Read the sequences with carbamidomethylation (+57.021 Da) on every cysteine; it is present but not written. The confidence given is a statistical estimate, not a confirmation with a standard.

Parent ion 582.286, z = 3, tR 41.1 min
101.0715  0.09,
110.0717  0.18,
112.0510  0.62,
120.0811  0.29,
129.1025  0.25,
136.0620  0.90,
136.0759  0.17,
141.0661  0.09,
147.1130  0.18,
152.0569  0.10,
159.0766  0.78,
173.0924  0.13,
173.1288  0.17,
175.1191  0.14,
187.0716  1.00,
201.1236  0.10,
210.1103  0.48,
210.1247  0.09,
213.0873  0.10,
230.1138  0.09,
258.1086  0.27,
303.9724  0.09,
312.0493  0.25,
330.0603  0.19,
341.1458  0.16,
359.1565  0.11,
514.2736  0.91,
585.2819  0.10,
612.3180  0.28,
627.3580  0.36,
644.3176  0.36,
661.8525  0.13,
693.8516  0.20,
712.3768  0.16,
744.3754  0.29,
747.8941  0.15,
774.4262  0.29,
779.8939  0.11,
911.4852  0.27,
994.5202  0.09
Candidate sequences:
  DAATVTQM[+15.9949]HFLPGQGR, firm, 99%
Modified residues: oxidation on M8; Calculated mass: 1743.8363 Da; Matched intensity: 67%; Bond coverage: 9 of 15; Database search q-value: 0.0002; Source protein: Lethal(2) giant larvae protein homolog 1 (Llgl1, Q80Y17); Organism: Mus musculus; Neutral mass: 1743.836 Da; Stretches of unproven order: D1-A2, T6-M8, P12-G15
Peak annotations:
- b(2), 187.0716
- y(5), 514.2736
- a(2), 159.0766
- y(11)++, 644.3176
- y(6), 627.3580
- y(7), 774.4262
- y(13)++, 744.3754
- imm(F), 120.0811
- y(11)-CH4SO++, 612.3180
- y(8), 911.4852
- b(3), 258.1086
- y(12)++, 693.8516
- imm(H), 110.0717
- internal-TV-CO, 173.1288
- b(4)-H2O, 341.1458
- y(13)-CH4SO++, 712.3768
- y(14)-CH4SO++, 747.8941
- y(1), 175.1191
- internal-AT, 173.0924
- y(12)-CH4SO++, 661.8525
- b(4), 359.1565
- y(14)++, 779.8939
- internal-TV, 201.1236
- y(10)-NH3++, 585.2819
- y(9)-CH4SO, 994.5202
- imm(Q), 101.0715
- a(3), 230.1138

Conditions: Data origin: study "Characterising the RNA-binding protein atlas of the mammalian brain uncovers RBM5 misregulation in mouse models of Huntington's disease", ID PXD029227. The specimen is from Mus musculus. Conditions of this sample: material: brain hemisphere dissociated cells; genotype: wild type (R6/2 littermate); treatment: UV cross-linked (254 nm); extract: oligo(dT) pull-down of RNA-bound peptides; method: Q Exactive HF, C18 nanoLC, DDA. Proteolytic enzyme: trypsin. The spectra were recorded with HCD fragmentation.